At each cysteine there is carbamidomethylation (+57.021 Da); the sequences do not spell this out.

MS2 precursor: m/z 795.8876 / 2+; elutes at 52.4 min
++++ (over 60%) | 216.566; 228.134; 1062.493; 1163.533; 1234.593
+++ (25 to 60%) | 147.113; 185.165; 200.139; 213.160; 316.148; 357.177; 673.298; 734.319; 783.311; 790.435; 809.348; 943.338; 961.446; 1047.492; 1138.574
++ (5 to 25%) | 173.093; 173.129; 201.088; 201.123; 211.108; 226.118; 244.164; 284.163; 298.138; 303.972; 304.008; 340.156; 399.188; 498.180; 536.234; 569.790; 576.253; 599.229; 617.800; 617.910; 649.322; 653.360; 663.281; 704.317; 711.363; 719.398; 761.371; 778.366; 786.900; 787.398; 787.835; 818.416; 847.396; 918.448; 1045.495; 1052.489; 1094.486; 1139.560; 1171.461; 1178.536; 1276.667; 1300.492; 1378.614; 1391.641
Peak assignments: 147.113 [y1], 576.253 [y5], 704.317 [y6], 918.448 [y8], 1047.492 [y9], 1178.536 [y10], 1378.614 [y12], 213.160 [b2], 185.165 [a2]
Ranked matches:
- LVAEMETLQEENGK (prob. 90%)
Calculated monoisotopic mass: 1589.7607 Da
Precursor mass error: -0.0 ppm
Intensity explained: 13%
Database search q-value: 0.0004
Neutral mass: 1589.761 Da
Order not fixed by the main ion series: L1-V2, A3-E4, T7-L8, E10-G13

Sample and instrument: The sample derives from Bos taurus. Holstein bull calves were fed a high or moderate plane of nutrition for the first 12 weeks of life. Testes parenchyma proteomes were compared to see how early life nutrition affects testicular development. Sample conditions: material: testes parenchyma. The protease used was trypsin. Peptides were fragmented with HCD and the spectra were recorded on Q Exactive.